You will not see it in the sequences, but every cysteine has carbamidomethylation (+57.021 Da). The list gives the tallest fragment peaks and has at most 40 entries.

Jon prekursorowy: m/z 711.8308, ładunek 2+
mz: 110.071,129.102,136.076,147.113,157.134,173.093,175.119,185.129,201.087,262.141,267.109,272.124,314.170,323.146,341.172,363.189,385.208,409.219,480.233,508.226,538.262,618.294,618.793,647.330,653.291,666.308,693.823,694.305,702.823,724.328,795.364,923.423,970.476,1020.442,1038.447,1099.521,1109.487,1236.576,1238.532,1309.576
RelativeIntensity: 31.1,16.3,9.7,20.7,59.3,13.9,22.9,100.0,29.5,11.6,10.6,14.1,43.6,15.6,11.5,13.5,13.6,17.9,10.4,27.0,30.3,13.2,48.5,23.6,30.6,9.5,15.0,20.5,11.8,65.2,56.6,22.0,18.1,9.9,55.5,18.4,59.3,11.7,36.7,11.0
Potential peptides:
1) LAEAS(+27.99)QAADESFR - 0.90
Formula: C59H91N17O24
Monoisotopic mass: 1421.6423 Da
Mass error: +3.3 ppm
Explained intensity: 66%
Bonds covered: 11 of 12
Protein match: Tropomyosin (PSYICH_LOCUS13360, A0A9P0GJV2)
Observed mass: 1421.647 Da
Order not fixed by the main ion series: S11-F12
Labelled peaks:
  185.129 b2
  724.328 y6
  157.134 a2
  1109.487 y10
  795.364 y7
  1038.447 y9
  314.170 b3
  1238.532 y11
  653.291 y5
  538.262 y4
  201.087 AE internal
  175.119 y1
  923.423 y8
  409.219 y3
  272.124 AEA internal
  173.093 AE-CO internal
  385.208 b4
  702.823 p-H2O++
  1309.576 y12
  1020.442 y9-H2O

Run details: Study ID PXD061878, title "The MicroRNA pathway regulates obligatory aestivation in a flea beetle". The material is from Psylliodes chrysocephalus. The study asks whether the microRNA pathway regulates obligatory summer dormancy (aestivation) in the cabbage stem flea beetle. Female adults fed dsRNA against Dicer-1 and Drosha, or control dsRNA against GFP, were sampled before aestivation (5 days) and during aestivation (15 days), with controls also at 30 days. Whole-body proteomes were compared by label-free quantification. Experimental condition: material: whole body, adult females (pool of 4). Digest: trypsin. Measured on Q Exactive (HCD).